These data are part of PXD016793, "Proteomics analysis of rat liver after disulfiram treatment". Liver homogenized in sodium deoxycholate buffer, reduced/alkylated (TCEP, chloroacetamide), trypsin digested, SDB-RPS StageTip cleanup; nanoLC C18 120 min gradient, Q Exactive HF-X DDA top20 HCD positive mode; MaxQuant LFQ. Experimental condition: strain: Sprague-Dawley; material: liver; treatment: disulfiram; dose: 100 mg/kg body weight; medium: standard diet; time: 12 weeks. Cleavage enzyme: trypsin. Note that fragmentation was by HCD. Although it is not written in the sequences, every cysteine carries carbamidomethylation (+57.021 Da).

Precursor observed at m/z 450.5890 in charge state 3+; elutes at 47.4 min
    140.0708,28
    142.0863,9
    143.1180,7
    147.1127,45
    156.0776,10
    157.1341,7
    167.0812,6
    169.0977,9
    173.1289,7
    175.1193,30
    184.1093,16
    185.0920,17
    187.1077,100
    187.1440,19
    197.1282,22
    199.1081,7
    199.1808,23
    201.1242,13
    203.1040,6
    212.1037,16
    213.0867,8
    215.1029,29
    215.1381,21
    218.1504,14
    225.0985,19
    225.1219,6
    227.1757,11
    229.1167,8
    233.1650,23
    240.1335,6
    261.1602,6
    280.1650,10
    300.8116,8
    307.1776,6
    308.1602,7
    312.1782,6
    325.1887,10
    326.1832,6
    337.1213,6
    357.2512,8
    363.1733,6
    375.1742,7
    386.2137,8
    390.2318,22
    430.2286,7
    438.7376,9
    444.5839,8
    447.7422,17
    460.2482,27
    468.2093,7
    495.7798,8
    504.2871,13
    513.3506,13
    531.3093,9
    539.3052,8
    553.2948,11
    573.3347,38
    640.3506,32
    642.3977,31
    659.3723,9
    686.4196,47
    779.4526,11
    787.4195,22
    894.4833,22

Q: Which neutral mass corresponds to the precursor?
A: 1348.745 Da, calculated as (m/z − 1.00728) × 3.

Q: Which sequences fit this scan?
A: QTLLN[+0.9840]HERPIK
Conf.: 0.99
Also possible: none found

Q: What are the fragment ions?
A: y1 (147.1127) | y5 (642.3977) | y7 (894.4833) | y6++ (390.2318) | y7++ (447.7422) | b2-H2O (212.1037) | y4 (513.3506) | y8++ (504.2871) | y6 (779.4526) | b5-H2O (553.2948) | b3-H2O (325.1887) | y7-H2O++ (438.7376) | b2-NH3 (213.0867) | y8-NH3++ (495.7798) | precursor-H2O+++ (444.5839) | y3 (357.2512)